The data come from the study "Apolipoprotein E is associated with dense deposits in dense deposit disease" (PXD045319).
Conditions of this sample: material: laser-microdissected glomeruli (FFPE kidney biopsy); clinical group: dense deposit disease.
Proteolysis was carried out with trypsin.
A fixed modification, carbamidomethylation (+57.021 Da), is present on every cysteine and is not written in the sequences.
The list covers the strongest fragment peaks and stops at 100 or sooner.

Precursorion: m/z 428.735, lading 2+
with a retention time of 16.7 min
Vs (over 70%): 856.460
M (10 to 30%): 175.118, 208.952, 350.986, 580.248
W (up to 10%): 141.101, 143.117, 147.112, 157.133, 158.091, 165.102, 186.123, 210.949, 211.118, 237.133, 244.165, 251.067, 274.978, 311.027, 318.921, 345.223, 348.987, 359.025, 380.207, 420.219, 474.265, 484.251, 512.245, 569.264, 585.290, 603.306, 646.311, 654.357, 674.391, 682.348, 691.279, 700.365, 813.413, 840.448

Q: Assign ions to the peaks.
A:
- 175.118: y(1)
- 345.223: y(3)
- 474.265: y(4)
- 603.306: y(5)
- 700.365: y(6)
- 512.245: b(4)
- 682.348: b(6)
- 158.091: y(1)-NH3
- 585.290: y(5)-H2O
- 237.133: b(2)-NH3
- 484.251: a(4)
- 654.357: a(6)
- 420.219: parent-NH3^2+
- 856.460: parent

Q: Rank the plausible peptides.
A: RPEELGR (confidence 95%)

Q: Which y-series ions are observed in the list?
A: y1, y3, y4, y5 and y6.

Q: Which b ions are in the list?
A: b4 and b6.